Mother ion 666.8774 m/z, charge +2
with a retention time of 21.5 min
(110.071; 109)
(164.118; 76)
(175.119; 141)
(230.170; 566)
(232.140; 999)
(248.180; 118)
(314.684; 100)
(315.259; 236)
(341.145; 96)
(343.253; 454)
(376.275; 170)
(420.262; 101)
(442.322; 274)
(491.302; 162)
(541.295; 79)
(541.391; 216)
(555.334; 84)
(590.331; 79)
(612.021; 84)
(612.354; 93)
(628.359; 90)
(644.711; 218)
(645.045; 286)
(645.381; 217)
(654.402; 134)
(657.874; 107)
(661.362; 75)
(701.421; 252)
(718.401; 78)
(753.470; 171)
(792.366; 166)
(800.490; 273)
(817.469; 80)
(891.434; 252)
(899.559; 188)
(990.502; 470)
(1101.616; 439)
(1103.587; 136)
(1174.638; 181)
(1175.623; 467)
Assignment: [+229.1629]-IVVC[+57.0215]VVSDGR
Certainty: 99%
Modified residues: a TMT 6/10/11-plex tag on the N-terminus and carbamidomethylation on C4
Chemical formula: C54[13C]4H102N15[15N]O17S
Calculated mass: 1331.7434 Da
Precursor error: -2.4 ppm
Share of listed intensity explained: 59%
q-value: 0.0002
Neutral mass: 1331.740 Da
Ion assignments:
mz,ion
175.12,y1+
230.17,cleaved tag
232.14,y2+
315.26,a1+
343.25,b1+
442.32,b2+
541.39,b3+
657.87,precursor-H2O++
701.42,b4+
792.37,y7+
800.49,b5+
891.43,y8+
899.56,b6+
990.50,y9+
1101.62,b8+

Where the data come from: Biological source: Thermochaetoides thermophila. Conditions of this sample: strain: CGMCC 3.17990; material: mycelium; medium: CCM medium; time: 3 days growth; temperature: 30, 50 and 55 °C mixed in one TMT set; fraction: 15. The proteins had been digested by trypsin. These are HCD spectra acquired on Q Exactive Plus.